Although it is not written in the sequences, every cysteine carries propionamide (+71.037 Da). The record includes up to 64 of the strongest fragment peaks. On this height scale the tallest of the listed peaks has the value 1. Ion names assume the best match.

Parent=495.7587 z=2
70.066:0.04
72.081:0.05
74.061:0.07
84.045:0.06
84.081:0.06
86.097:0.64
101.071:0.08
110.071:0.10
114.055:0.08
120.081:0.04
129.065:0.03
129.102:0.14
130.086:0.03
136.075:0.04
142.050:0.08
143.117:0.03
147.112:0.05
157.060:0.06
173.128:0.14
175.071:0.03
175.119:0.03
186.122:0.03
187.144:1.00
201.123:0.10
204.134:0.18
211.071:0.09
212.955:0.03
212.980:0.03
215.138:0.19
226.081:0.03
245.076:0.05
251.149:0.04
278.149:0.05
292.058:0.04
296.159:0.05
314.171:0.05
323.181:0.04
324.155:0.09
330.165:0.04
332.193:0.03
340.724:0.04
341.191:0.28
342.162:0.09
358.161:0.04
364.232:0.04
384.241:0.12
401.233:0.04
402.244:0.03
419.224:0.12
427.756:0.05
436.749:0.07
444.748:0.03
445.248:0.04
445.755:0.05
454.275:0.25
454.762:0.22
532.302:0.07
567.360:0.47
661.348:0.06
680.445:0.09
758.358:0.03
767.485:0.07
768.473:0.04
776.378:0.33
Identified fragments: 147.112 [y1 +K], 204.134 [y2 +G], 332.193 [y3 +Q], 419.224 [y4 +S], 532.302 [y5 +L], 661.348 [y6 +E], 776.378 [y7 +D], 215.138 [b2 +TL], 330.165 [b3 +D], 129.102 [y1-H2O], 130.086 [y1-NH3], 186.122 [y2-H2O], 74.061 [a1], 187.144 [a2], 173.128 [internal LS-CO], 201.123 [internal LS], 245.076 [internal DE], 358.161 [internal LDE], 84.045 [imm E-H2O], 84.081 [imm K-NH3], 86.097 [imm L/I], 101.071 [imm Q]
Best hit: TLDELSQGK (0.99)
PTMs: none | Molecular formula: C41H71N11O17 | Calculated mass: 989.5029 Da | Precursor error: -0.1 ppm | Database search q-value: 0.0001 | From protein: Epiplakin 1 (EPPK1, A0A3Q1LMV9) | Residues: 1542-1550 | Taxon: Bos taurus | Observed mass: 989.503 Da

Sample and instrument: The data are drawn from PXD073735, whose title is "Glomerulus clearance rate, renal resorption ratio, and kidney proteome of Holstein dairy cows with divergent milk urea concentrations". Sample source (organism): Bos taurus. Recorded for this sample: strain: German Holstein; material: kidney cortex and medulla; medium: total mixed ration, 15% crude protein. The digest was prepared with trypsin. Which instrument? Q Exactive HF.